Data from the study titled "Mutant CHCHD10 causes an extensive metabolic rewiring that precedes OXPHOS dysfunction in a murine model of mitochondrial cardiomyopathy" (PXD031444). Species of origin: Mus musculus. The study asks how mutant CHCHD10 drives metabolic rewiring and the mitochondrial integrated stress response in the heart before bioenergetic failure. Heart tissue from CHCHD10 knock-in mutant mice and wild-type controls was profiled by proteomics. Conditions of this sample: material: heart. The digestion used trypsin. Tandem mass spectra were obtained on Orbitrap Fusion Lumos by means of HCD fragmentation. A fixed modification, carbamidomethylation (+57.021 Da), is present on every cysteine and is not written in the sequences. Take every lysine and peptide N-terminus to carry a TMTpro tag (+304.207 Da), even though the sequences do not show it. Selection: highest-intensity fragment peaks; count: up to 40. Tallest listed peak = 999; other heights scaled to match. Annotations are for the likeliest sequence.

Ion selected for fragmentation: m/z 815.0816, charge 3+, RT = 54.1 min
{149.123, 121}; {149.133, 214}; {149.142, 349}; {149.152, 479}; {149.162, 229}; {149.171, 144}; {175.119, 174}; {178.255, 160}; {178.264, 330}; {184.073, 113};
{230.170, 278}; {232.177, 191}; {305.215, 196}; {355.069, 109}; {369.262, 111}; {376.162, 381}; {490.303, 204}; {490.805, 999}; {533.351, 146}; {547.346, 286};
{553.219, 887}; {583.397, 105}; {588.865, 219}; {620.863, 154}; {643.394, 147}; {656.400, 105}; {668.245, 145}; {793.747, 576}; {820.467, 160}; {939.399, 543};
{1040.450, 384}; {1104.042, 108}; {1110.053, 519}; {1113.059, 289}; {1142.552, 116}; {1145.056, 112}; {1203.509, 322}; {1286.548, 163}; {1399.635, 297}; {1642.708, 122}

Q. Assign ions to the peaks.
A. {"y1": 175.119, "y3": 553.219, "y4": 668.245, "y7": 939.399, "y8": 1040.450, "y9": 1203.509, "b1 2+": 369.262, "b4 2+": 490.805, "b5 2+": 547.346, "b6 2+": 620.863, "y2-NH3": 376.162, "y10-CH4SO": 1286.548, "y11-CH4SO": 1399.635, "y14-CH4SO": 1642.708, "parent-CH4SO 3+": 793.747, "tag ion": 305.215}

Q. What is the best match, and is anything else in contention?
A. KGADIM[Oxidation]YTGTLDCW[Dioxidation]R
Confidence: 0.90